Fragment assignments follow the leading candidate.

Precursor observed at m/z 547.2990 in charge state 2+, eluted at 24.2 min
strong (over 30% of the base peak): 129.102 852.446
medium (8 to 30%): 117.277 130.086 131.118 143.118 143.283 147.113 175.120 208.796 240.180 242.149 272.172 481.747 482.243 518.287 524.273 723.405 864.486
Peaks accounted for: y1 147.11, y4 524.27, y6 723.41, y7 852.45, b2 242.15, y1-18 129.10, y1-17 130.09, y8-18(2+) 481.75, y8-17(2+) 482.24
Best match: IQEAKDVYK
Estimated probability: 0.99
Chemical formula: C49H80N12O16 | Calculated mass: 1092.5815 Da | Mass error: +1.8 ppm | Explained intensity: 64% | Bonds covered: 4 of 8 | Protein match: Nicotinamide phosphoribosyltransferase (NAMPT, P43490) | Species: Homo sapiens | Observed mass: 1092.583 Da

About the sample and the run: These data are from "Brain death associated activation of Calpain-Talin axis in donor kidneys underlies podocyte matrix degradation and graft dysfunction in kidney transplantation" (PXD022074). The sample was prepared from Homo sapiens. The study asks whether proteolytic degradation of podocyte cytoskeletal proteins in kidneys donated after brain death relates to post-transplant graft dysfunction. Pooled donor kidney biopsies from suboptimal and good outcome groups were separated by SDS-PAGE, and gel lanes were cut into slices for protein topography and migration analysis (PROTOMAP). Each pool was run in two aliquot lanes. Experimental condition: run type: fraction series; material: kidney cortex biopsy, pooled; fraction: gel slice 13. Proteins were subjected to digestion with trypsin. The measurements were made on Q Exactive HF.